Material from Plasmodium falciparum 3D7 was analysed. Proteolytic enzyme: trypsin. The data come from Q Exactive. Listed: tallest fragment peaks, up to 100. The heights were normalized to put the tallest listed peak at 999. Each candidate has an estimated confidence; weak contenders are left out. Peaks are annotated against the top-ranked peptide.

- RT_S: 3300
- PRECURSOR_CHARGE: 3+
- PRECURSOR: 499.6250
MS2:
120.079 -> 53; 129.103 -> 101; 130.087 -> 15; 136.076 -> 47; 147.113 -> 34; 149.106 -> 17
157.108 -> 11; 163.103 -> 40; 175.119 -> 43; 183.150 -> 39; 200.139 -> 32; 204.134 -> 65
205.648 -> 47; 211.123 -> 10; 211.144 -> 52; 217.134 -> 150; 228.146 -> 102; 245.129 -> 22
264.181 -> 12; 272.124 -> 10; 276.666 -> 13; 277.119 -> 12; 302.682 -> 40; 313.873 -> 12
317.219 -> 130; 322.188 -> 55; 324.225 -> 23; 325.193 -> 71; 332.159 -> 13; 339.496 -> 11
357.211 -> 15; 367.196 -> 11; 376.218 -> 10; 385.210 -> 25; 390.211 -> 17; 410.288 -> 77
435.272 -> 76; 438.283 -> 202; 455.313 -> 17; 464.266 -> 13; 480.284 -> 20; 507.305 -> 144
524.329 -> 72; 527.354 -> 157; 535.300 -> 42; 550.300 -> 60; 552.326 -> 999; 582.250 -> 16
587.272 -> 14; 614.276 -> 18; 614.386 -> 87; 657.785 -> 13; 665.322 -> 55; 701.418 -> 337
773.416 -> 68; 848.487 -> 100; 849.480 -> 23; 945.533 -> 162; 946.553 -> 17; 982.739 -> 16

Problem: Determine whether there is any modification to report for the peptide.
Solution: None.

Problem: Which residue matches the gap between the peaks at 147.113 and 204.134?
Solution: The distance between the peaks is 57.021, which fits the residue mass of glycine (G), 57.021.

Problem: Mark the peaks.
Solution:
552.326  b(5)
701.418  y(7)
438.283  b(4)
945.533  y(9)
527.354  y(5)
217.134  int PF-CO
317.219  y(3)
228.146  b(2)
129.103  y(1)-H2O
848.487  y(8)
614.386  y(6)
410.288  a(4)
524.329  a(5)
204.134  y(2)
120.079  Imm-F
211.144  int PL
535.300  b(5)-NH3
163.103  b(3)++
183.150  int PL-CO
147.113  y(1)
385.210  int SSPI
245.129  int PF
390.211  b(7)-NH3++
130.087  y(1)-NH3
276.666  b(5)++
464.266  y(9)-H2O++
332.159  int PFS
264.181  y(5)++
272.124  int SSP

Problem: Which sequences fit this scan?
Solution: RAPLNPFSSPILGK (confidence 0.99)